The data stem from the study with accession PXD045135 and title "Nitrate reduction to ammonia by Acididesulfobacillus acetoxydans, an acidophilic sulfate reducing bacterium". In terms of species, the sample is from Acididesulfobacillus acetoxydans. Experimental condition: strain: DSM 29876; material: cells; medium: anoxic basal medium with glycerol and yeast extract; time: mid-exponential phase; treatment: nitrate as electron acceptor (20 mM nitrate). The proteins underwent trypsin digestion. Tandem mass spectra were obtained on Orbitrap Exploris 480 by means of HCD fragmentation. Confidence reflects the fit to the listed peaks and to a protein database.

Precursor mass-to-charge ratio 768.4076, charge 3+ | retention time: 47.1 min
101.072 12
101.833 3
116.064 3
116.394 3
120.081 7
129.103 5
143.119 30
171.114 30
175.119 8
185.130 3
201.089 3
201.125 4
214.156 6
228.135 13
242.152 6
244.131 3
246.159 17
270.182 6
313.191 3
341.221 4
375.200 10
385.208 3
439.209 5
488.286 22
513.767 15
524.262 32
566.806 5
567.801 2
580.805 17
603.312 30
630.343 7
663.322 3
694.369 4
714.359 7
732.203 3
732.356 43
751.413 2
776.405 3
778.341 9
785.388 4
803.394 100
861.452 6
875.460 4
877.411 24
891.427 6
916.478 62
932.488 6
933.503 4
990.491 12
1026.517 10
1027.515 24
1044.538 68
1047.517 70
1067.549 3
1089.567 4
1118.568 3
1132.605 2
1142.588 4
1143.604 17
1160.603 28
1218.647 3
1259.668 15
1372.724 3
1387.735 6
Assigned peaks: 175.12 y1 +R; 246.16 y2 +A; 375.20 y3 +E; 488.29 y4 +L; 603.31 y5 +D; 732.36 y6 +E; 803.39 y7 +A; 916.48 y8 +L; 1044.54 y9 +Q; 1143.60 y10 +V; 171.11 b2 +AV; 270.18 b3 +V; 385.21 b4 +D; 861.45 b8; 932.49 b9 +A; 1047.52 b10 +D; 524.26 b10^2; 1160.60 b11 +L; 580.81 b11^2; 1259.67 b12 +V; 630.34 b12^2; 1387.74 b13 +Q; 694.37 b13^2; 785.39 y7-H2O; 1026.52 y9-H2O; 1027.52 y9-NH3; 513.77 y9-H2O^2; 1142.59 b11-H2O; 143.12 a2; 1132.61 a11; 185.13 internal LA; 201.09 internal AE; 214.16 internal QL-CO; 228.14 internal VQ; 242.15 internal QL; 244.13 internal DK; 313.19 internal QLA; 341.22 internal LVQ; 101.07 imm. Q; 120.08 imm. F
Proposed peptides:
1) AVVDKSNFADLVQLAEDLEAR	firm, 99%
Mods: none
Molecular formula: C100H163N27O35
Theoretical neutral mass: 2302.1805 Da
Precursor error: +8.9 ppm
Intensity explained: 86%
Bond coverage: 16 of 20
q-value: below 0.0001
Protein: 4Fe4S-binding SPASM domain protein (DEACI_2036, A0A8S0WGU8)